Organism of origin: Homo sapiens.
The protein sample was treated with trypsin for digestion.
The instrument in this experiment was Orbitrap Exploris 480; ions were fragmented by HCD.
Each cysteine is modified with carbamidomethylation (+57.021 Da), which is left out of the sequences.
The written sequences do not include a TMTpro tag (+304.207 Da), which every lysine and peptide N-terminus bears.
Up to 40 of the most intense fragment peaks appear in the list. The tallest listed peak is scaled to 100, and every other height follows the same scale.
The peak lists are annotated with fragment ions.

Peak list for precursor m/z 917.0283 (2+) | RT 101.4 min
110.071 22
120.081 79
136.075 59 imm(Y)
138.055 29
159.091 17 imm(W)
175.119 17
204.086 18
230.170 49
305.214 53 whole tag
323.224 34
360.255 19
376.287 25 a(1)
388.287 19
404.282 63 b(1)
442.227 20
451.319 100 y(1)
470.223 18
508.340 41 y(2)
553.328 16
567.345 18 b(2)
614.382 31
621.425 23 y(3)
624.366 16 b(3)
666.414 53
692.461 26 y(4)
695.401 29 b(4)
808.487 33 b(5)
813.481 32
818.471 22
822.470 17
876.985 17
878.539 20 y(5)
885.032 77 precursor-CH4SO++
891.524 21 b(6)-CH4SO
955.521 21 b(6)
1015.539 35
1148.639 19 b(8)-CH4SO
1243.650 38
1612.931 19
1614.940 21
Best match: VYGALM(ox)WALGK, 99%
Modified residues: oxidation on M6; Formula: C74[13C]14H139N15[15N]4O20S; Theoretical neutral mass: 1832.0516 Da; Error: -5.2 ppm; Explained intensity: 51%; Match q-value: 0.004; Species: Homo sapiens